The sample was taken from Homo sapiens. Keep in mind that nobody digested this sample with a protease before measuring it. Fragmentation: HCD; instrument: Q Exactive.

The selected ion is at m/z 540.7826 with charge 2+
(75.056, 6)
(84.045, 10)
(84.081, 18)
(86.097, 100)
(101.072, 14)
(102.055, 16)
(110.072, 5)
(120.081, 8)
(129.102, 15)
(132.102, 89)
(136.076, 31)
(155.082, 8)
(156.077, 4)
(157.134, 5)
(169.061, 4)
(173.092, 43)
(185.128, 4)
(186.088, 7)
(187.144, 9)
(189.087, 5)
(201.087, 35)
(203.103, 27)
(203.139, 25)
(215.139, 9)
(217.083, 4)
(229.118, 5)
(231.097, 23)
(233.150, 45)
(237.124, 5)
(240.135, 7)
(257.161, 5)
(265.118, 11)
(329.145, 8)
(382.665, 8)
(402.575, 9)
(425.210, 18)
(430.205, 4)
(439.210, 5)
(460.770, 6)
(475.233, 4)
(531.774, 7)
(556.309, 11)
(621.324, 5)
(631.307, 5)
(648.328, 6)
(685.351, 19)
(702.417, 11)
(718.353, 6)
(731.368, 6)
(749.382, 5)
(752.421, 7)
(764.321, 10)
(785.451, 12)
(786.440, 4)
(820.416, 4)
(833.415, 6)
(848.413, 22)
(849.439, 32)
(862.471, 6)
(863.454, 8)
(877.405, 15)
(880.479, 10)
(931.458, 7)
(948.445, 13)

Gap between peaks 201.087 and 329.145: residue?
The interval measures 128.058 and matches glutamine (Q), residue mass 128.059.

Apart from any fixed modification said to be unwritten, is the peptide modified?
No, none to report.

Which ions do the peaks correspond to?
ion	m/z
y1	132.102
y2	233.150
y6	752.421
y7	880.479
b2	201.087
b3	329.145
b5	556.309
b6	685.351
b7	848.413
b8++	475.233
y2-H2O	215.139
y7-H2O	862.471
y7-NH3	863.454
b8-H2O	931.458
a2	173.092
a7	820.416
prec-H2O++	531.774
int. VE	229.118
int. YT-CO	237.124
int. QK	257.161
int. YT	265.118
Imm-E-H2O	84.045
Imm-K-NH3	84.081
Imm-L/I	86.097
Imm-Q	101.072
Imm-E	102.055
Imm-Y	136.076

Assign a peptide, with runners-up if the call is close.
AEQKVEYTL [99%]

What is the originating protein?
Eukaryotic translation initiation factor 4 gamma 1 (EIF4G1, Q04637), residues 1418 to 1426.